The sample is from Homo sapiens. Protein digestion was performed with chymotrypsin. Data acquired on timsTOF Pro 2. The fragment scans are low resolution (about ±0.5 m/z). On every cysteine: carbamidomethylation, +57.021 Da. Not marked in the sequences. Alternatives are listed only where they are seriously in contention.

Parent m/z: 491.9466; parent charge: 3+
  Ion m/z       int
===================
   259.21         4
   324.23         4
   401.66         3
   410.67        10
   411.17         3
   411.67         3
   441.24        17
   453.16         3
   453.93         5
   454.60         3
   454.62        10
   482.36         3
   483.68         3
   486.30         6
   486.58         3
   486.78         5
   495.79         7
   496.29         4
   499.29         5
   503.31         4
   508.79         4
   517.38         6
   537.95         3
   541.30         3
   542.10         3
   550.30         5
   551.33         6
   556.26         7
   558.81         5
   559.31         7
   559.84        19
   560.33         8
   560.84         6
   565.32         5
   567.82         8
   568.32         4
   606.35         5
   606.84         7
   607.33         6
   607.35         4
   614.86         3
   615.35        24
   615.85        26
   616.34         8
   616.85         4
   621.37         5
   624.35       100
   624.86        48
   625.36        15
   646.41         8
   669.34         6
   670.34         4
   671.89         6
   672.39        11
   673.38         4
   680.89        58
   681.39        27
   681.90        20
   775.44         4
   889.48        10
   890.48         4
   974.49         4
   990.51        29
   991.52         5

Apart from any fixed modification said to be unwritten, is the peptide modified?
No, there is none to report.

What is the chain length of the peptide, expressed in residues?
It contains 12 residues.

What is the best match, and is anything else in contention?
LIEKTNEERKTL
Certainty: confident
Also possible: nothing close

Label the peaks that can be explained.
624.35,y(10)^2
680.89,y(11)^2
990.51,y(8)
615.35,y(10)-H2O^2
559.84,y(9)^2
454.62,y(11)^3
889.48,y(7)
646.41,y(5)
495.79,y(8)^2
517.38,y(4)
991.52,y(8)+i
621.37,b(10)^2
499.29,y(4)-H2O
890.48,y(7)+i
775.44,y(6)

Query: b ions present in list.
b10.